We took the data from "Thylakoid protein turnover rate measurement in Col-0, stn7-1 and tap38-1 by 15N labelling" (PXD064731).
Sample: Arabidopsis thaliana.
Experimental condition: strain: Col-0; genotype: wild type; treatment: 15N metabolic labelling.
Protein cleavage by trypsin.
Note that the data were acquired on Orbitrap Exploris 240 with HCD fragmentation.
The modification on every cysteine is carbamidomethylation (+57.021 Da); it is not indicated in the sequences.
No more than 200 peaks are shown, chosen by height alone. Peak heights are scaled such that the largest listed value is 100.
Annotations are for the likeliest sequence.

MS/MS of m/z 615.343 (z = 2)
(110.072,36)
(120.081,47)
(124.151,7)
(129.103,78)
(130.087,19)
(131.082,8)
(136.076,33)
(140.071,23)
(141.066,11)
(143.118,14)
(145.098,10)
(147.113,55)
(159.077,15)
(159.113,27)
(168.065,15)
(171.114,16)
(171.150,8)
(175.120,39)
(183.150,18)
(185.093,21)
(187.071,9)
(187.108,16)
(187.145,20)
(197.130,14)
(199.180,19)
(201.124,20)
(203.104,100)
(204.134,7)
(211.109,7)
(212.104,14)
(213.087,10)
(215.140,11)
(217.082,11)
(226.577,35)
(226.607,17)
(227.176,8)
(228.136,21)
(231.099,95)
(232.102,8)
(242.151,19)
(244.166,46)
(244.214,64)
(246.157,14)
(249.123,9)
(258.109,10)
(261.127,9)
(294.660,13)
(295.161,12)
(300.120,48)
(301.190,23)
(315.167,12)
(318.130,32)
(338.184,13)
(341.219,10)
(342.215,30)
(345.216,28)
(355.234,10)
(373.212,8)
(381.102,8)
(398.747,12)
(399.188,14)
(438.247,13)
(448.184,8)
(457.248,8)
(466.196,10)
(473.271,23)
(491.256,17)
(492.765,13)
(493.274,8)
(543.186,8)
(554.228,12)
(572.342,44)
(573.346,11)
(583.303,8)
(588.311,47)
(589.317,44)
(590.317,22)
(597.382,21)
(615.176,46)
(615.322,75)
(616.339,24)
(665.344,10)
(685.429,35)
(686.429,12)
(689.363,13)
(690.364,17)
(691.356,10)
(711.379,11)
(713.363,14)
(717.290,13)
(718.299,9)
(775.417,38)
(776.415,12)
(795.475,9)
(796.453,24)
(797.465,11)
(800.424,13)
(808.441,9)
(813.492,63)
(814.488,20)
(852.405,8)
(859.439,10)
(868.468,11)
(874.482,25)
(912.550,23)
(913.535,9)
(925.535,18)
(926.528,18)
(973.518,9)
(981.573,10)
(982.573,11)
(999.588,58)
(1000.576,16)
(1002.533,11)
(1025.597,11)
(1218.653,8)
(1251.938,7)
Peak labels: 147.113 y1 +K | 244.166 y2 +P | 345.216 y3 +T | 473.271 y4 +Q | 572.342 y5 +V | 685.429 y6 +L | 813.492 y7 +Q | 912.550 y8 +V | 999.588 y9 +S | 231.099 b2 +TE | 318.130 b3 +S | 129.103 y1-H2O | 130.087 y1-NH3 | 795.475 y7-H2O | 796.453 y7-NH3 | 981.573 y9-H2O | 213.087 b2-H2O | 300.120 b3-H2O | 399.188 b4-H2O | 203.104 a2 | 315.167 internal SVQ | 341.219 internal VQL | 232.102 b2 iso1 | 573.346 y5 iso1 | 686.429 y6 iso1 | 814.488 y7 iso1 | 982.573 y9-H2O iso1
Best match: TESVQLVQTPK (very strong, 99%)
PTMs: none | Chemical formula: C53H92N14O19 | Share of listed intensity explained: 37% | Bond coverage: 9 of 10 | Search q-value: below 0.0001 | Precursor neutral mass: 1228.671 Da